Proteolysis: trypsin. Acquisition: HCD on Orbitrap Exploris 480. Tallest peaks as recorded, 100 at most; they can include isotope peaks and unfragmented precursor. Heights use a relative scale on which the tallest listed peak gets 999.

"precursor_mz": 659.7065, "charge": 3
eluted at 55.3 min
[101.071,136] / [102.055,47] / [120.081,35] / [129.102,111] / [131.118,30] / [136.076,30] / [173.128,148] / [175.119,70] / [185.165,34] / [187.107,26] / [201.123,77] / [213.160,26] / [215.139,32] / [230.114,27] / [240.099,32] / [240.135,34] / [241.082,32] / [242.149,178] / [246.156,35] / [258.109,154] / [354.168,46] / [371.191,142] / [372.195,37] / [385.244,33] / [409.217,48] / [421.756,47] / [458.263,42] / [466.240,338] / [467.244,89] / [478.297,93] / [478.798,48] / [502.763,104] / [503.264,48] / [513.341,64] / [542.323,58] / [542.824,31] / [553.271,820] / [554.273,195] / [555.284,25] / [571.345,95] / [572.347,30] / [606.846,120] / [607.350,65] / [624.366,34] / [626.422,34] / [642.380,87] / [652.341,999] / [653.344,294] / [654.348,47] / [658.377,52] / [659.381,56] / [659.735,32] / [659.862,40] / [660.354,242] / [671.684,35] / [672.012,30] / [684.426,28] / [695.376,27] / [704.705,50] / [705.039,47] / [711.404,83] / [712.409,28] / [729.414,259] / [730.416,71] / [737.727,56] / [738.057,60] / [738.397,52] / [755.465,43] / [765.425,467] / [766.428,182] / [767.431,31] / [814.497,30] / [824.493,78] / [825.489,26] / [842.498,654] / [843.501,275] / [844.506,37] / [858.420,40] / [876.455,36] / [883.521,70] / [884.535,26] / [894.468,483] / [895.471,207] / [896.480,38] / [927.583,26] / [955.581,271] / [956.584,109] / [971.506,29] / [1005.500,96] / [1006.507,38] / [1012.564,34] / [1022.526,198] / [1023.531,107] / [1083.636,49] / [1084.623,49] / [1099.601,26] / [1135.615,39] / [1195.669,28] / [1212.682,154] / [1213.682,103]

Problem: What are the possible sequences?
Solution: SLEKISAILQEIVSGYAR [almost certain, 98%]

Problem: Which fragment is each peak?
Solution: 175.119 [y1], 246.156 [y2], 409.217 [y3], 466.240 [y4], 553.271 [y5], 652.341 [y6], 765.425 [y7], 894.468 [y8], 1022.526 [y9], 1135.615 [y10], 201.123 [b2], 458.263 [b4], 571.345 [b5], 729.414 [b7], 842.498 [b8], 421.756 [b8^2], 955.581 [b9], 478.297 [b9^2], 1083.636 [b10], 542.323 [b10^2], 1212.682 [b11], 606.846 [b11^2], 876.455 [y8-18], 1005.500 [y9-17], 502.763 [y9-18^2], 695.376 [y13-17^2], 711.404 [b7-18], 824.493 [b8-18], 173.128 [a2], 927.583 [a9], 185.165 [int IV-28], 187.107 [int VS], 213.160 [int IV], 230.114 [int QE-28], 240.099 [int QE-18], 242.149 [int LQ], 258.109 [int QE], 371.191 [int LQE], 385.244 [int ISAI], 101.071 [immonium Q], 102.055 [immonium E], 136.076 [immonium Y], 372.195 [int LQE 13C], 467.244 [y4 13C], 478.798 [b9^2 13C], 503.264 [y9-18^2 13C], 542.824 [b10^2 13C], 554.273 [y5 13C], 572.347 [b5 13C], 607.350 [b11^2 13C], 653.344 [y6 13C], 654.348 [y6 13C2], 712.409 [b7-18 13C], 730.416 [b7 13C], 766.428 [y7 13C], 767.431 [y7 13C2], 825.489 [b8-18 13C], 843.501 [b8 13C], 844.506 [b8 13C2], 895.471 [y8 13C], 896.480 [y8 13C2], 956.584 [b9 13C], 1006.507 [y9-17 13C], 1023.531 [y9 13C], 1213.682 [b11 13C]